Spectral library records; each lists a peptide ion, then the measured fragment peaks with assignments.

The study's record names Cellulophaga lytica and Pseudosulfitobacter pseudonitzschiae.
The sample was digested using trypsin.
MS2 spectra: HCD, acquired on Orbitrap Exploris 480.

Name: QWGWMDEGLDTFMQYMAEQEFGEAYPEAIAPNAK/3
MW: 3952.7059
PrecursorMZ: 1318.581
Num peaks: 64
104.053 4 immonium M
120.081 7 immonium F
136.076 8 immonium Y
159.092 4 immonium W
201.086 6 internal AE
212.104 4 internal PN
218.151 5 y2
227.103 7 internal PE
240.098 5 internal EQ-H2O
258.109 13 internal EQ
260.108 4 internal MQ
283.140 8 internal APN
298.141 18 internal PEA
315.148 4 b2
329.146 5 internal AEQ
383.231 6
387.157 5
405.175 8 internal QEF
411.228 11
412.222 6 y4-NH3
423.170 5 internal MQY
429.246 100 y4
455.755 5 y9(2+)
458.187 6 internal AEQE
482.266 12
483.263 4 y5-NH3
500.283 80 y5
513.226 9
541.221 10 b4-NH3
558.246 7 b4
591.242 4
613.371 12 y6
623.250 6
662.279 5
672.269 7 b5-NH3
684.403 11 y7
689.284 6 b5
725.298 7
752.297 4
786.311 4 b6-H2O
787.299 5 b6-NH3
791.327 5
863.353 4
910.502 95 y9
933.361 5 b7
944.894 6
945.396 10
1073.564 38 y10
1075.577 6
1085.451 5 b9-H2O
1086.437 5 b9-NH3
1103.456 6 b9
1144.602 23 y11
1218.490 6 b10
1273.634 8 y12
1274.659 6
1301.539 5 b11-H2O
1320.533 4
1330.666 24 y13
1448.610 4 b12-H2O
1466.600 4 b12
1467.610 5 b12 isotope
1477.736 12 y14
1606.788 5 y15
Match confidence: 0.99

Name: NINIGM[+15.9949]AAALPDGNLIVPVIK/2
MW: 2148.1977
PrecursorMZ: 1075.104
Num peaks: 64
129.103 6 y1-H2O
136.076 4
197.129 4 internal VP
199.181 10 internal LI-CO
200.139 11 a2
227.176 4 internal LI
228.135 26 b2
260.198 8 y2
299.138 4
310.212 5 internal IVP
342.178 31 b3
427.263 4
455.262 9 b4
456.319 71 y4
497.233 5 internal PDGNL
531.261 4
555.387 17 y5
610.317 9 internal PDGNLI
628.277 5
659.317 6 b6
668.470 5 y6
692.362 9
709.391 15
713.339 6 b7-NH3
730.361 6 b7
731.335 25
732.325 4
741.363 6
758.392 5
767.337 4
784.370 6 b8-NH3
801.395 10 b8
808.439 4
830.406 6
850.951 4
855.409 6 b9-NH3
872.432 17 b9
884.456 4
952.615 8 y9
967.539 5
968.491 10 b10-NH3
974.488 5
985.510 12 b10
993.461 4
1057.508 4
1066.574 4
1088.577 10
1155.589 5
1164.700 100 y11
1269.629 8
1277.792 22 y12
1305.164 5
1307.687 21
1348.815 20 y13
1369.706 6
1412.735 5
1419.866 17 y14
1420.829 8
1490.888 12 y15
1498.240 5
1498.744 16
1630.975 7
1694.974 13 y17
1695.945 5
Match confidence: 0.99

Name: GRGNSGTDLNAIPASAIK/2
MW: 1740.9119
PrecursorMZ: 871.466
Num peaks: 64
128.512 3
129.102 8 y1-H2O
130.087 3 y1-NH3
147.113 11 y1
169.098 3 internal PA
214.130 3 b2
238.119 4 internal PAS-H2O
256.129 5 internal PAS
260.196 10 y2
309.156 9
327.167 15 internal PASA
331.233 6 y3
350.170 2
412.256 5 internal LNAI
418.270 8 y4
422.243 2
440.249 10 internal PASAI
486.728 7 b10(2+)
497.244 2
513.731 5 b11-NH3(2+)
522.244 19 b11(2+)
548.267 3
564.794 3
568.343 4 y6-H2O
569.781 2 b12-H2O(2+)
570.279 3 b12-NH3(2+)
578.791 8 b12(2+)
586.356 81 y6
649.811 2
654.348 10
661.350 6
676.320 3
685.347 8
697.372 2
699.441 5 y7
725.383 3
732.849 2
733.362 2 b16-NH3(2+)
741.871 5 b16(2+)
742.362 3
743.381 2
745.322 18 b8
770.482 3 y8
843.439 2
853.472 8
853.946 5
854.418 8
858.408 2 b9
862.459 11 parent-H2O(2+)
884.519 2 y9
972.458 3 b10
997.617 6 y10
1015.501 2
1026.468 3 b11-NH3
1043.492 24 b11
1128.572 24 a12
1139.546 2 b12-NH3
1156.572 100 b12
1324.656 6 b14
1411.686 4 b15
1454.742 4 y15-NH3
1482.735 13 b16
1567.846 2
1595.826 7 b17
Match confidence: 0.99

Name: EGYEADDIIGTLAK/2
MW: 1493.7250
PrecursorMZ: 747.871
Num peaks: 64
102.055 16 a1
104.053 3
120.081 6
129.102 14 y1-H2O
130.087 3 y1-NH3
136.076 100 immonium Y
147.113 8 y1
159.092 12
169.060 5 b2-H2O
185.165 8
187.071 15 b2
193.097 8 internal GY-CO
199.180 6
213.087 3
217.137 4
218.150 13 y2
221.092 5 internal GY
244.166 6
254.151 4
265.119 7 internal YE-CO
272.169 4
293.113 27 internal YE
304.129 22
331.234 14 y3
332.124 19 b3-H2O
350.135 17 b3
364.151 8 internal YEA
413.130 4
415.183 4 internal ADDI
431.144 3 internal EADD
432.282 9 y4
433.172 6
451.183 4 a4
461.167 21 b4-H2O
471.295 4 y5-H2O
479.176 5 b4
486.201 3
489.304 51 y5
514.194 4
526.217 3
532.202 9 b5-H2O
602.389 39 y6
710.368 4
715.472 18 y7
723.331 4
762.261 8 b7-H2O
781.408 5
830.501 26 y8
923.416 6
924.400 7
927.510 4 y9-H2O
929.499 4
945.526 66 y9
998.541 5
999.520 4
1016.563 91 y10
1025.430 5
1026.480 4
1036.501 6
1082.468 14
1127.593 12 y11-H2O
1145.605 41 y11
1268.548 7
1308.665 3 y12
Match confidence: 0.99